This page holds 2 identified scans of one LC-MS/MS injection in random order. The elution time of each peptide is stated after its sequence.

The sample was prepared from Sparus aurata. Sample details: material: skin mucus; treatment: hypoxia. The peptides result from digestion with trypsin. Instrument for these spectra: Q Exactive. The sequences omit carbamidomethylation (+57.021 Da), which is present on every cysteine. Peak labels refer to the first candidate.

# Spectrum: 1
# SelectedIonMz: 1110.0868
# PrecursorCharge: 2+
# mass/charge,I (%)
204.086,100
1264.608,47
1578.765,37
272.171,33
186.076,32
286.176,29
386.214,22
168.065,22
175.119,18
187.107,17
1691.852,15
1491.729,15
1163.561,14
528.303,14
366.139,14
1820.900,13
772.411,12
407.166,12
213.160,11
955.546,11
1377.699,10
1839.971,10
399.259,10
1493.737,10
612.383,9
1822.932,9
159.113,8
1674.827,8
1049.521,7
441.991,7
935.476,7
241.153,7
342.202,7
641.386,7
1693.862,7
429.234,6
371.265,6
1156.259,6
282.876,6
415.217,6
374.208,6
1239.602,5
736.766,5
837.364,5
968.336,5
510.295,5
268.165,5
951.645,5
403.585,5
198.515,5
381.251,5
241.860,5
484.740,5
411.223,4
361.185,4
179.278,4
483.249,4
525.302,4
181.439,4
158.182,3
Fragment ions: a2 at 159.113 | y1 at 175.119 | b2 at 187.107 | internal VI at 213.160 | b3-H2O at 268.165 | y2 at 272.171 | b3 at 286.176 | internal VIE at 342.202 | a4 at 371.265 | b4-H2O at 381.251 | y3 at 386.214 | b4 at 399.259 | b5-H2O at 510.295 | b5 at 528.303 | y5 at 612.383 | b6 at 641.386 | y6 at 772.411 | y7 at 935.476 | b9 at 955.546 | y8 at 1049.521 | y9 at 1163.561 | y10 at 1264.608 | y11 at 1377.699 | y12 at 1491.729 | y13 at 1578.765 | y14-NH3 at 1674.827 | y14 at 1691.852 | y15 at 1820.900
First choice: SVVIEISNITNNYCLLNPR - fairly high
RT (min): 133.3

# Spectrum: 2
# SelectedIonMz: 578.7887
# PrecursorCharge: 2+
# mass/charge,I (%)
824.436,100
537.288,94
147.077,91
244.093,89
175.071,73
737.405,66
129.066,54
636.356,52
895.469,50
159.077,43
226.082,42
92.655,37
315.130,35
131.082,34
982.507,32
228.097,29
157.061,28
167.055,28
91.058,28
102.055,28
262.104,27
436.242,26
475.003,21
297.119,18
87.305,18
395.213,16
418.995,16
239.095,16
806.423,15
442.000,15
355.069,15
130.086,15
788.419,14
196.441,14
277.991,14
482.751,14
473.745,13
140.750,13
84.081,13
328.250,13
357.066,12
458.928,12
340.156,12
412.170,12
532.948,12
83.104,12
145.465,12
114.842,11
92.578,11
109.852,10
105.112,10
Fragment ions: imm. K-NH3 at 84.081 | y1-NH3 at 130.086 | internal SA-CO at 131.082 | a2 at 147.077 | b2-H2O at 157.061 | internal SA at 159.077 | b2 at 175.071 | b3-H2O at 244.093 | b3 at 262.104 | b4-H2O at 315.130 | y4 at 436.242 | y10-H2O(2+) at 482.751 | y5 at 537.288 | y6 at 636.356 | y7 at 737.405 | y8-H2O at 806.423 | y8 at 824.436 | y9 at 895.469 | y10 at 982.507
First choice: SSSASTVTSTTK - high
RT (min): 17.9